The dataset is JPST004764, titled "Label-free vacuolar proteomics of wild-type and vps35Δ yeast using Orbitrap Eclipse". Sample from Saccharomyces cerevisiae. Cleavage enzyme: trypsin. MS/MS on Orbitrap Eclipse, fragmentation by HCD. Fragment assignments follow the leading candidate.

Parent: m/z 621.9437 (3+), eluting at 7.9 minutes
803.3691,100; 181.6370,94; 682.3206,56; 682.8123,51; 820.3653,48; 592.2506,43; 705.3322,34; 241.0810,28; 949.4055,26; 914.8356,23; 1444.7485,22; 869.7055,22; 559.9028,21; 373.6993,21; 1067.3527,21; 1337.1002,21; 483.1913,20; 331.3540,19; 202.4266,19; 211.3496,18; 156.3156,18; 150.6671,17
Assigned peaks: b2-H2O = 241.0810 | b5-H2O = 483.1913 | y5 = 592.2506 | y12++ = 682.3206 | y6 = 705.3322 | y15++ = 803.3691 | y7 = 820.3653 | y8 = 949.4055
Suggested sequence: EEGGQGTKQEDLDENSK (confidence 90%)
Modifications: none
Elemental formula: C73H118N22O35
Error: -2.0 ppm
Source protein: Bromodomain-containing factor 1 (BDF1, P35817)
Position in protein: 104-120
Organism: Saccharomyces cerevisiae
Measured neutral mass: 1862.809 Da